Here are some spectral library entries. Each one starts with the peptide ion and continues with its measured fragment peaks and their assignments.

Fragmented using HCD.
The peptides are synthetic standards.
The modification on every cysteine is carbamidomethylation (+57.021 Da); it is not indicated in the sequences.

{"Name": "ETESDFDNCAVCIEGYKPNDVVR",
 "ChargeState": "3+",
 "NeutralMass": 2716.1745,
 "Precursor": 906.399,
 "data": [[129.101, 10], [175.118, 7, "y1"], [195.074, 6], [213.086, 9, "b2-H2O"], [231.097, 9, "b2"], [324.118, 10], [342.129, 20, "b3-H2O"], [467.224, 9], [485.235, 9], [496.277, 9], [524.283, 7, "y9++"], [526.177, 9], [544.191, 11, "b5-H2O"], [570.328, 17], [571.324, 8], [580.311, 22], [588.809, 7, "y10++"], [598.320, 27], [607.293, 11], [607.795, 26], [699.380, 18, "y6"], [725.361, 27, "y12++"], [756.871, 10], [774.898, 9, "y13++"], [775.388, 10], [795.416, 6], [810.419, 14, "y14++"], [864.416, 8], [872.775, 6], [874.433, 22], [878.412, 13], [884.411, 7], [885.087, 8], [888.401, 22], [890.427, 15, "y15++"], [890.927, 22, "y15++ M+1"], [891.416, 15], [894.400, 19], [894.747, 11], [895.064, 11], [895.425, 11], [897.443, 39], [897.937, 50], [900.084, 7], [900.424, 24], [901.404, 12], [947.453, 27, "y16++"], [996.465, 7, "y17-NH3++"], [1004.964, 52, "y17++"], [1059.495, 8], [1078.495, 31, "y18++"], [1117.523, 8], [1136.008, 23, "y19++"], [1150.571, 10], [1164.546, 12], [1171.529, 9], [1179.531, 26, "y20++"], [1213.577, 45], [1214.582, 100], [1220.588, 9], [1221.104, 9], [1244.043, 14, "y21++"], [1244.561, 14], [1245.540, 7]]}
Confidence: 99%